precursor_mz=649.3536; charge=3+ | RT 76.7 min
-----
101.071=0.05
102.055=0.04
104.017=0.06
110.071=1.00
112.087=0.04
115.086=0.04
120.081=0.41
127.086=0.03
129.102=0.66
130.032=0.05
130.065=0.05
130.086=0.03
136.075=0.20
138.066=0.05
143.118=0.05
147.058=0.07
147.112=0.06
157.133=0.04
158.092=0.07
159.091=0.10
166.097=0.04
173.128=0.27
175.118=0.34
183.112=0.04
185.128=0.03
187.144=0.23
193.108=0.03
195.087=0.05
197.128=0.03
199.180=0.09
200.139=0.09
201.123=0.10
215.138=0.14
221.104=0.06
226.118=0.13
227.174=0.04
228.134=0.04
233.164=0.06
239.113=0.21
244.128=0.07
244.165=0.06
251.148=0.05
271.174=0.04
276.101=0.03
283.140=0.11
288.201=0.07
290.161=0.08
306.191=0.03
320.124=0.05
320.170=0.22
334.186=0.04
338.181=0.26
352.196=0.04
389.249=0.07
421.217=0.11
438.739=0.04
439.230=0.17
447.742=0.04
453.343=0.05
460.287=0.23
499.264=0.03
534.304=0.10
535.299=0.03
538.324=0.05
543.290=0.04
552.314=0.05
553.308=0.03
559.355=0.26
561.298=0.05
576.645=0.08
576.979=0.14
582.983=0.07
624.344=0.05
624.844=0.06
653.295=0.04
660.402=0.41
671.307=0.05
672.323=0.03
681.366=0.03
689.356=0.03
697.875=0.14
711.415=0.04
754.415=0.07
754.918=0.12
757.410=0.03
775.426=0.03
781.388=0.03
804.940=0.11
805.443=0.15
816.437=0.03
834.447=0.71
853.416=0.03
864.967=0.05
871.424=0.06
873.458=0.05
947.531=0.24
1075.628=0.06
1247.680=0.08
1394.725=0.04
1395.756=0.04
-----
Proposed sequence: SLHTLFGDKLC[Propionamide]TVATLR (confidence 90%)
Molecular formula: C86H144N24O25S
Calculated monoisotopic mass: 1945.0455 Da
Precursor mass error: -3.4 ppm
Bond coverage: 14 of 16
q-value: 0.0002
Source protein: Albumin (ALB, P02768)
Residues: 89-105
Organism: Homo sapiens
Observed mass: 1945.039 Da
What each peak is:
110.071: imm(H)
834.447: y7
120.081: imm(F)
660.402: y6
175.118: y1
173.128: a2
338.181: b3
559.355: y5
947.531: y8
187.144: internal TL-CO
460.287: y4
320.170: b3-H2O
239.113: internal HT
439.230: b4
805.443: y14²⁺ M+1
697.875: y12²⁺
215.138: internal TL
754.918: y13²⁺ M+1
804.940: y14²⁺
421.217: b4-H2O
201.123: b2
534.304: b5-H2O
1247.680: y11
288.201: y2
244.128: internal DK
754.415: y13²⁺
158.092: y1-NH3
389.249: y3
221.104: internal HT-H2O
871.424: b8
624.844: y11²⁺ M+1
1075.628: y9
552.314: b5
251.148: internal LH
320.124: internal FGD
624.344: y11²⁺
873.458: y15²⁺
864.967: y15-NH3²⁺
538.324: y9²⁺
271.174: y2-NH3
334.186: internal LHT-H2O
183.112: b2-H2O
112.087: imm(R-NH3)
352.196: internal LHT
1394.725: y12
276.101: internal C[Propionamide]T
853.416: b8-H2O
681.366: b6-H2O
197.128: internal TL-H2O
816.437: y7-H2O
689.356: y12-NH3²⁺
499.264: internal HTLF

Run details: Organisms in this study: Mycobacterium tuberculosis and Homo sapiens. Conditions of this sample: extract: FASP tryptic digest. Proteolytic enzyme: trypsin. Fragmentation by HCD; spectra measured on Q Exactive.